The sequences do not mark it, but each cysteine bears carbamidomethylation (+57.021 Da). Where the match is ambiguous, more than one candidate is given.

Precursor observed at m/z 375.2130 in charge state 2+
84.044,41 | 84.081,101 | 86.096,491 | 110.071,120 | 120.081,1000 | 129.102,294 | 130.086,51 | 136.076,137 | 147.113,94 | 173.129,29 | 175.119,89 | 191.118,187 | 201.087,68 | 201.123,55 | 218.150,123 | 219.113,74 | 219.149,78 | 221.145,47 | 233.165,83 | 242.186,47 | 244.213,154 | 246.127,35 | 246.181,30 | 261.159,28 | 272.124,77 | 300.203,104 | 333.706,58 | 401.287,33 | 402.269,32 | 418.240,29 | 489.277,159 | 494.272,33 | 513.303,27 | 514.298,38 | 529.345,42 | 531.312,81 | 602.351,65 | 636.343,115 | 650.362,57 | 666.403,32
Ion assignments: 218.150 is y2, 402.269 is y4, 531.312 is y5, 602.351 is y6, 219.113 is b2, 201.123 is y2-NH3, 513.303 is y5-H2O, 191.118 is a2, 201.087 is int(AE), 242.186 is int(LK), 272.124 is int(AEA), 84.044 is immonium E-H2O, 84.081 is immonium K-NH3, 86.096 is immonium L/I, 120.081 is immonium F
Top candidate: FAEALKA, almost certain, 99%
Mods: none; Precursor error: -0.7 ppm; Protein: Type A flavoprotein, putative (EHI_096710, B1N2F9); Taxon: Entamoeba histolytica

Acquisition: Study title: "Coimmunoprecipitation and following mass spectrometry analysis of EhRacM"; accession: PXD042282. The sample was obtained from Entamoeba histolytica HM-1:IMSS. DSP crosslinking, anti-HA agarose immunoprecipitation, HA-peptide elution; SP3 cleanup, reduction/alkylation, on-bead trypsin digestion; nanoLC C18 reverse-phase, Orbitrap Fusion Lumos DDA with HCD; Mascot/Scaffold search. Recorded for this sample: strain: HM-1:IMSS; material: trophozoites; genotype: HA-EhRacM overexpression; treatment: DSP crosslinking; medium: BIS medium; extract: anti-HA co-immunoprecipitation eluate. The peptides result from digestion with trypsin. MS used: Orbitrap Fusion Lumos.